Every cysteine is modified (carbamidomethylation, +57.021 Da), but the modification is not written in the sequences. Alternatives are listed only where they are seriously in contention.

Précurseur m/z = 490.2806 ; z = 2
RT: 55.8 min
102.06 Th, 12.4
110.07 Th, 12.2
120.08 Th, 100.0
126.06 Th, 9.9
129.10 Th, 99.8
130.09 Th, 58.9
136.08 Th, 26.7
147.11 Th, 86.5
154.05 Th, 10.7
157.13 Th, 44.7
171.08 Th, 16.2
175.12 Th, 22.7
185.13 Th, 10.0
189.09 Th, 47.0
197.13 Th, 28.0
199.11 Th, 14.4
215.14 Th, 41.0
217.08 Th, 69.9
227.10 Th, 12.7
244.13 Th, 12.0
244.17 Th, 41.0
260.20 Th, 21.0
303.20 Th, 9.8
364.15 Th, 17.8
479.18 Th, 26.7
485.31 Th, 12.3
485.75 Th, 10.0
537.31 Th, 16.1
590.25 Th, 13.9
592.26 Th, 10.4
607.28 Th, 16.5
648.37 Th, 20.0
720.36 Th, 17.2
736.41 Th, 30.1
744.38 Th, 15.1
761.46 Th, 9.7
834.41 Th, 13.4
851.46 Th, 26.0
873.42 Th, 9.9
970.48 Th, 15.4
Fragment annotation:
147.11,y1
260.20,y2
851.46,y7
244.13,b2
607.28,b5
720.36,b6
129.10,y1-H2O
130.09,y1-NH3
227.10,b2-NH3
590.25,b5-NH3
364.15,int DTF
479.18,int DTFD
120.08,Imm-F
Putative peptide: KDTFDIIK (0.99)
Mods: none
Theoretical neutral mass: 978.5386 Da
Mass error: +8.2 ppm
Share of listed intensity explained: 47%
Bond coverage: 5 of 7
Organism: Candida albicans
Stretches of unproven order: T3-D5

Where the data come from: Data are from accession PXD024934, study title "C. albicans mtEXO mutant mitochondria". Sampled organism(s): Candida albicans. Sample details: material: isolated mitochondria; extract: FASP trypsin digest. Protein cleavage by trypsin. Instrument: LTQ Orbitrap Elite, HCD.